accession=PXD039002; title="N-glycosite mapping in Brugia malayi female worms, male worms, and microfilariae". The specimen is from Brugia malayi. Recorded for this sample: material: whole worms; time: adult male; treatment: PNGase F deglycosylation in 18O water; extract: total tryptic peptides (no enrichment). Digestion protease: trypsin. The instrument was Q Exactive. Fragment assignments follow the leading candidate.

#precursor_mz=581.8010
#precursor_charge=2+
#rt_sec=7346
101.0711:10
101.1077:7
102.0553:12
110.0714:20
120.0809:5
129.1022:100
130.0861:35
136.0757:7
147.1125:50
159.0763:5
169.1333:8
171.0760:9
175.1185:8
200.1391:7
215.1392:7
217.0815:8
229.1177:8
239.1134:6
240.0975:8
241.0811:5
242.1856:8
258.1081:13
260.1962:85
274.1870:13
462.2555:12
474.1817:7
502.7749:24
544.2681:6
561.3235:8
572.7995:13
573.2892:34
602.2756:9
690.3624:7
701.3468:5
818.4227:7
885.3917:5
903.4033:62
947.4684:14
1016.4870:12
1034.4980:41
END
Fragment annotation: 147.1125: y1 +K; 260.1962: y2 +L; 462.2555: y4 +SD; 561.3235: y5 +V; 690.3624: y6 +E; 818.4227: y7 +Q; 947.4684: y8 +E; 1034.4980: y9 +S; 602.2756: b5; 701.3468: b6 +V; 903.4033: b8 +SD; 1016.4870: b9 +L; 129.1022: y1-H2O; 130.0861: y1-NH3; 242.1856: y2-H2O; 885.3917: b8-H2O; 101.1077: a1; 572.7995: parent-H2O++; 573.2892: parent-NH3++; 217.0815: internal-SE; 229.1177: internal-EV; 240.0975: internal-EQ-H2O; 258.1081: internal-EQ; 474.1817: internal-SEQE; 101.0711: immonium Q; 102.0553: immonium E
Possible sequences:
- KSEQEVSDLK [secure]
PTMs: none
Elemental formula: C48H83N13O20
Calculated monoisotopic mass: 1161.5877 Da
Precursor mass error: -0.2 ppm
Explained intensity: 82%
Bond coverage: 8 of 9
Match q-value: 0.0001
Observed mass: 1161.587 Da
Order taken from the database: S7-D8